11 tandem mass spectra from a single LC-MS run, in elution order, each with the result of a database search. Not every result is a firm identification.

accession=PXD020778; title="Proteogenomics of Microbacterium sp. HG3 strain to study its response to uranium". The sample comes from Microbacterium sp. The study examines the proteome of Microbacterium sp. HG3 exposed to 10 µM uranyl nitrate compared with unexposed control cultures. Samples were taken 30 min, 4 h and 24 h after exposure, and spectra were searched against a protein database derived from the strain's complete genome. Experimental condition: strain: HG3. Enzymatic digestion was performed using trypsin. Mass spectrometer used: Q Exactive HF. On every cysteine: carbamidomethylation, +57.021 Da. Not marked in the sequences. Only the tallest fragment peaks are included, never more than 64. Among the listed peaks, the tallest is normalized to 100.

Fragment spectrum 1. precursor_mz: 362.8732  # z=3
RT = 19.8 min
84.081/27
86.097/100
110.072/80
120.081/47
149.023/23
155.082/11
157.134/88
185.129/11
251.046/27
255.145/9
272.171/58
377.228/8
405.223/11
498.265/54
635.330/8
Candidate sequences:
1) ALPGLHPEPR	0.90
PTMs: none
Assigned peaks:
- 86.097: imm. L/I
- 157.134: a2
- 110.072: imm. H
- 272.171: y2
- 498.265: y4
- 155.082: int. PG
- 405.223: int. PGLH
- 185.129: b2
- 255.145: y2-17
- 635.330: y5

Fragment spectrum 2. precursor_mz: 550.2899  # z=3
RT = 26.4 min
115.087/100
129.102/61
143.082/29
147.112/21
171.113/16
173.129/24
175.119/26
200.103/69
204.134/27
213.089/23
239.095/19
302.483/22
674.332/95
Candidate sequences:
1) AAGLVAQHQVPAEAMR	0.90
PTMs: none
Assigned peaks:
- 115.087: a2
- 674.332: y6
- 200.103: b3
- 143.082: b2
- 175.119: y1
- 171.113: int. GL

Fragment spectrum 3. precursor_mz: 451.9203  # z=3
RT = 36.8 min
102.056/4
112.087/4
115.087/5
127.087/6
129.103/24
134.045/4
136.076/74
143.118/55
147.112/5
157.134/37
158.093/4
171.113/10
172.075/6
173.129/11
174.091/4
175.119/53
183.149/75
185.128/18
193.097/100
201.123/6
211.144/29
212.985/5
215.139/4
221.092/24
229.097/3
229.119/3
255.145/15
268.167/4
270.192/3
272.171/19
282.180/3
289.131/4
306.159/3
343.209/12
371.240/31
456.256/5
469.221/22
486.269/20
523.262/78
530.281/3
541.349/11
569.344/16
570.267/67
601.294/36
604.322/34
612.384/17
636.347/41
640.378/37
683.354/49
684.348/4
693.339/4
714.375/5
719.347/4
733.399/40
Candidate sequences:
1) IREGIAIDDVPR	0.99
PTMs: none
Assigned peaks:
- 175.119: y1
- 640.378: b6
- 601.294: y5
- 371.240: y3
- 486.269: y4
- 272.171: y2
- 612.384: a6
- 569.344: b5
- 255.145: y2-17
- 541.349: a5
- 127.087: b2-17(2+)
- 456.256: b4
- 714.375: y6
- 158.093: y1-17
- 112.087: imm. R-17
- 102.056: imm. E
- 270.192: b2

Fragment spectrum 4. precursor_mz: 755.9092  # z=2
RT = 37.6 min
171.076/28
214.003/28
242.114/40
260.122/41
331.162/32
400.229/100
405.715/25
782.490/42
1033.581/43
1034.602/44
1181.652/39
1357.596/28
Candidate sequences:
1) STAAFGGHGVILPQR	0.90
PTMs: none
Assigned peaks:
- 400.229: y3
- 1033.581: y10
- 782.490: y7
- 260.122: b3
- 242.114: b3-18
- 331.162: b4
- 171.076: b2-18

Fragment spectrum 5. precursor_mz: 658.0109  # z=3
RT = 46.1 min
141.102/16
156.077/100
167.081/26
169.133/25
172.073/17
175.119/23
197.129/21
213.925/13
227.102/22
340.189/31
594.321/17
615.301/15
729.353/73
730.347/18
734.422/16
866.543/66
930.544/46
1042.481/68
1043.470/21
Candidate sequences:
1) SRIEENPSEPVM(ox)LVTVR	0.90
PTMs: oxidation on M12
Source protein: Response regulator transcription factor (NMQ05_13705, A0ACD4B3B3)
Assigned peaks:
- 729.353: b6
- 1042.481: b9
- 866.543: y8-64
- 930.544: y8
- 175.119: y1
- 734.422: y6

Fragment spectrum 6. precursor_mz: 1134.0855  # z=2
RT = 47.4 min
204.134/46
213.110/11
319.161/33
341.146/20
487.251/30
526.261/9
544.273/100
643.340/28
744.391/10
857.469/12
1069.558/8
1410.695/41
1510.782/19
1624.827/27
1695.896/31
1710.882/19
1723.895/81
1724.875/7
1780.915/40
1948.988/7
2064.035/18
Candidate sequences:
1) ANGSQVTVGVRPEDITVGPADGK	0.90
PTMs: none
Assigned peaks:
- 544.273: y6
- 1723.895: b17
- 204.134: y2
- 1410.695: b14
- 1780.915: b18
- 319.161: y3
- 1695.896: a17
- 487.251: y5
- 643.340: y7
- 1624.827: b16
- 341.146: int. GPAD
- 1510.782: y15
- 2064.035: b21
- 857.469: y9
- 744.391: y8
- 526.261: y6-18

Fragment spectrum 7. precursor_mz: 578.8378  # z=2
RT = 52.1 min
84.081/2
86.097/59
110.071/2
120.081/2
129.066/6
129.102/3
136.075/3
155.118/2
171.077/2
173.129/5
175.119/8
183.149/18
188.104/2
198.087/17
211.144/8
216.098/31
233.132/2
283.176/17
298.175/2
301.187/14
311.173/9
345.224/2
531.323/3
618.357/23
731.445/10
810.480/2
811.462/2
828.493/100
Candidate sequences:
1) AGSLPLSSVVAR	0.99
PTMs: none
Assigned peaks:
- 828.493: y8
- 86.097: imm. L/I
- 216.098: b3
- 618.357: y6
- 183.149: int. LP-28
- 198.087: b3-18
- 731.445: y7
- 311.173: b4-18
- 211.144: int. LP
- 175.119: y1
- 129.066: b2
- 531.323: y5
- 811.462: y8-17
- 298.175: int. SLP
- 188.104: a3
- 345.224: y3
- 810.480: y8-18

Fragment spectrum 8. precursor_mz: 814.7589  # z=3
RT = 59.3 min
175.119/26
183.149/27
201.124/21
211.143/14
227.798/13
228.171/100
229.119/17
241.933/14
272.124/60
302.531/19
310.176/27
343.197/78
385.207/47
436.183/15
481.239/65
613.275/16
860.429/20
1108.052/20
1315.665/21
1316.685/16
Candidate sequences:
1) VKDLSDDQLIALRDHIEGNYK	0.90
PTMs: none
Source protein: 30S ribosomal protein S13 (rpsM, A0ACD4B4K8)
Assigned peaks:
- 228.171: b2
- 343.197: b3
- 481.239: y4
- 310.176: y2
- 1315.665: y11
- 201.124: int. LS
- 1108.052: y19(2+)
- 860.429: y7
- 229.119: int. DL
- 211.143: b2-17

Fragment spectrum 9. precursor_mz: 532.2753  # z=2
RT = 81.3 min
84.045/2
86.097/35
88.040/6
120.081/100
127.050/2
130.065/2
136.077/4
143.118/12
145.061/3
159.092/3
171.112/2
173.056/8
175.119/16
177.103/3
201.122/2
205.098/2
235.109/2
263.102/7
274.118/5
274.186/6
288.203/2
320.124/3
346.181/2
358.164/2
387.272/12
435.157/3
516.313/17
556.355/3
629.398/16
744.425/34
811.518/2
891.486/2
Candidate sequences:
1) DGFDLELVR	0.99
PTMs: none
Source protein: Imidazole glycerol phosphate synthase subunit HisF (hisF, A0ACD4BB62)
Assigned peaks:
- 120.081: imm. F
- 86.097: imm. L/I
- 744.425: y6
- 516.313: y4
- 175.119: y1
- 629.398: y5
- 387.272: y3
- 173.056: b2
- 263.102: int. FD
- 88.040: a1
- 274.186: y2
- 320.124: b3
- 145.061: a2
- 177.103: int. GF-28
- 891.486: y7
- 205.098: int. GF
- 235.109: int. FD-28
- 358.164: int. DLE
- 84.045: imm. E-18

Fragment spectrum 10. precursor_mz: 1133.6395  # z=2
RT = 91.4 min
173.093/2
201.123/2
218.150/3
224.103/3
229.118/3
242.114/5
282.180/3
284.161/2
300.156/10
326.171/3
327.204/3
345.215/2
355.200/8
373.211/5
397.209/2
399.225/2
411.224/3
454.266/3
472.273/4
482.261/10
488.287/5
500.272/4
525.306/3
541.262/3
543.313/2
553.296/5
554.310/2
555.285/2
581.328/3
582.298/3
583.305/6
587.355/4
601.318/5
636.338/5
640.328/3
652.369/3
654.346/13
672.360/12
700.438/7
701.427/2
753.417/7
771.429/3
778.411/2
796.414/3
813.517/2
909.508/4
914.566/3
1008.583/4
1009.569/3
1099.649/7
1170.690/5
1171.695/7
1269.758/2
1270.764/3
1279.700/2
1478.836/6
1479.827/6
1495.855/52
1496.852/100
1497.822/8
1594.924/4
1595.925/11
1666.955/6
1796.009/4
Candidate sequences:
1) ATSIVEAVPEVAGQTILVNGVAK	0.99
PTMs: none
Assigned peaks:
- 1495.855: y15
- 654.346: b7-18
- 672.360: b7
- 300.156: int. VEA
- 355.200: b4-18
- 753.417: b8-18
- 1099.649: y11
- 700.438: y7
- 1171.695: y12 isotope
- 1479.827: y15-17 isotope
- 583.305: b6-18
- 1478.836: y15-17
- 488.287: y5
- 242.114: b3-18
- 1170.690: y12
- 601.318: b6
- 373.211: b4
- 587.355: y6
- 472.273: b5
- 1594.924: y16
- 454.266: b5-18
- 914.566: y9
- 771.429: b8
- 327.204: int. LVN
- 1270.764: y13 isotope
- 326.171: int. VPE
- 218.150: y2
- 229.118: int. VE
- 1269.758: y13
- 397.209: int. EAVP
- 173.093: b2
- 399.225: int. VEAV
- 813.517: y8
- 345.215: a4
- 201.123: y2-17

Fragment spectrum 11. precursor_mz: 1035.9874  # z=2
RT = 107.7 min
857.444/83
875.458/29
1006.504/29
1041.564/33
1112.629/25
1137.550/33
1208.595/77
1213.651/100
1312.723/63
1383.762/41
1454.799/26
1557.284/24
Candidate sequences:
1) DAFTQSNVAMMLSGSWTPK	0.60
Assigned peaks:
- 857.444: y8-18
- 1208.595: y11
- 1137.550: y10
- 1006.504: y9
- 875.458: y8